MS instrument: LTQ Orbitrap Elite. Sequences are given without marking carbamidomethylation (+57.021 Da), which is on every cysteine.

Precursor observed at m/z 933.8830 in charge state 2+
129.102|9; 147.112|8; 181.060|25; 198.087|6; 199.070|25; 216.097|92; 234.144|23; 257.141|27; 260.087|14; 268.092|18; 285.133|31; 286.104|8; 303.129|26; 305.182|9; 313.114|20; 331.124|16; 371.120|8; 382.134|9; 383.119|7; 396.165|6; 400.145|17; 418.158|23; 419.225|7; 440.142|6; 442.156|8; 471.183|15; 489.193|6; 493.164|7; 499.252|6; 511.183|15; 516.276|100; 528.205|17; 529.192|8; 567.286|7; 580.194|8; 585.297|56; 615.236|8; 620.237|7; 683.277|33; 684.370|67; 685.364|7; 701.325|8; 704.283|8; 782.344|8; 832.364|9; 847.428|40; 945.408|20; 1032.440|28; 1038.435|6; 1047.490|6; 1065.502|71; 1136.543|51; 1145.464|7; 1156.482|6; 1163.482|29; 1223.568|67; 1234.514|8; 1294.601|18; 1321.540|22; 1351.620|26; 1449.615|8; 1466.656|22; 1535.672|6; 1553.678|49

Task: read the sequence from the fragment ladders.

The precursor is at m/z 933.8830, its charge is 2+, and its neutral mass is 1865.751 Da.

y-ion series, C-terminus onward, starting at 19.018 (water plus a proton):
y1 147.112: +128.094 = K
y2 234.144: +87.032 = S
y3 305.182: +71.038 = A
y4 419.225: +114.043 = N
y5 516.276: +97.051 = P
y6 683.277: +167.001 = S(+79.97)
y7 782.344: +99.067 = V
y8 945.408: +163.064 = Y
y9 1032.440: +87.032 = S
y10 1163.482: +131.042 = M
y11 1234.514: +71.032 = A
y12 1321.540: +87.026 = S
y 1449.615: +128.075 = possibly K, or Q, or A + G
Whole peptide (MH+) minus the last y ion: 417.14 = unidentified residues

For the b series, read from the N-terminus and start from a proton (1.007):
b2 216.097: +215.090 = possibly N + T, or Q + S
b3 303.129: +87.032 = S
b4 418.158: +115.029 = possibly D
b 704.283: +286.125 = unidentified residues

So far the sequence reads [gap 215.090]S[gap 115.029][gap 128.075]SAMSYVS(+79.97)PNASK, with masses in place of the unread parts.

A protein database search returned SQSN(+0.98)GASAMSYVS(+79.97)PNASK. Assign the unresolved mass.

The gap of 215.090 is SQ, calculated 215.091.
The gap of 115.029 is N(+0.98), calculated 115.027.
The gap of 128.075 is GA, calculated 128.059.
Total: 1865.750 Da calculated, 1865.751 Da from the precursor.

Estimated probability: 99%
Matched peaks: 147.112: y1, 234.144: y2, 305.182: y3, 419.225: y4, 516.276: y5, 683.277: y6, 782.344: y7, 945.408: y8, 1032.440: y9, 1163.482: y10, 1234.514: y11, 1321.540: y12, 1449.615: y14, 216.097: b2, 303.129: b3, 418.158: b4, 704.283: b8, 129.102: y1-H2O, 499.252: y5-NH3, 585.297: y6-H3PO4, 684.370: y7-H3PO4, 847.428: y8-H3PO4, 1065.502: y10-H3PO4, 1145.464: y10-H2O, 1136.543: y11-H3PO4, 1223.568: y12-H3PO4, 1294.601: y13-H3PO4, 1351.620: y14-H3PO4, 1466.656: y15-H3PO4, 1553.678: y16-H3PO4, 198.087: b2-H2O, 199.070: b2-NH3, 286.104: b3-NH3, 400.145: b4-H2O, 528.205: b6-H2O, 529.192: b6-NH3, 615.236: b7-H2O, 260.087: int. SN(+0.98)G, 313.114: int. QSN(+0.98)-H2O, 331.124: int. QSN(+0.98), 685.364: y7-H3PO4 M+1